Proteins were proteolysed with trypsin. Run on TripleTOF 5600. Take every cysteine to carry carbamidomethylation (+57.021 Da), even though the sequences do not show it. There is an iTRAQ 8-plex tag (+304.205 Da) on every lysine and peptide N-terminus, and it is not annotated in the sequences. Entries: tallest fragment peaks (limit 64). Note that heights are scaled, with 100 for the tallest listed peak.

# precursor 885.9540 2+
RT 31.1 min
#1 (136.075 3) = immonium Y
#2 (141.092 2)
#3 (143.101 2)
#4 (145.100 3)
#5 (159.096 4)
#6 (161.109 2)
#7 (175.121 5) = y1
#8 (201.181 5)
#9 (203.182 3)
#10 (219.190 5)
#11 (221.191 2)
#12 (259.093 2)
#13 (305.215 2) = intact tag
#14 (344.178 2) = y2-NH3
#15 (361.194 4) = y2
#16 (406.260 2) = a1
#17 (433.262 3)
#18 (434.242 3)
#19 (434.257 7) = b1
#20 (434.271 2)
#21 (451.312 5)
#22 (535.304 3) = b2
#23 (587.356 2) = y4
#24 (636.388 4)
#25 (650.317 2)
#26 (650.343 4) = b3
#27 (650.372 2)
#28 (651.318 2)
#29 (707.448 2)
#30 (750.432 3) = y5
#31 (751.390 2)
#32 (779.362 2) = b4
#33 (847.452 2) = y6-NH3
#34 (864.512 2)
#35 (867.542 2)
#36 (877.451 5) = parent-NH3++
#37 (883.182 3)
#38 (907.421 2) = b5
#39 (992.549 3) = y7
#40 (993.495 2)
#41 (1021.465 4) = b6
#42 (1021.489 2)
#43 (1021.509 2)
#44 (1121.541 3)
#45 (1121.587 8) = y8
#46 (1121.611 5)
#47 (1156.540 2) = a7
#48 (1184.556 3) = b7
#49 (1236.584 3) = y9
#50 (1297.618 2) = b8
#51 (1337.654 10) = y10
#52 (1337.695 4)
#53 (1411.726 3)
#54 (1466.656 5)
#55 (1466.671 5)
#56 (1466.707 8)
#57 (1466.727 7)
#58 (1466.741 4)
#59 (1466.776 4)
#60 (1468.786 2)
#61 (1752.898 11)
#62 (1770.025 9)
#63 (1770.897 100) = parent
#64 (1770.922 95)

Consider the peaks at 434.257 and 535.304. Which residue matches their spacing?
For a gap of 101.047, the match is threonine (T), with residue mass 101.048.

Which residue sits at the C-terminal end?
Arginine (R).

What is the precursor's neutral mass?
It is 1769.893 Da, since (m/z − 1.00728) × 2 gives that value.

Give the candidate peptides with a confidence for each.
#1 ETDEQNYLLWR, probability 99%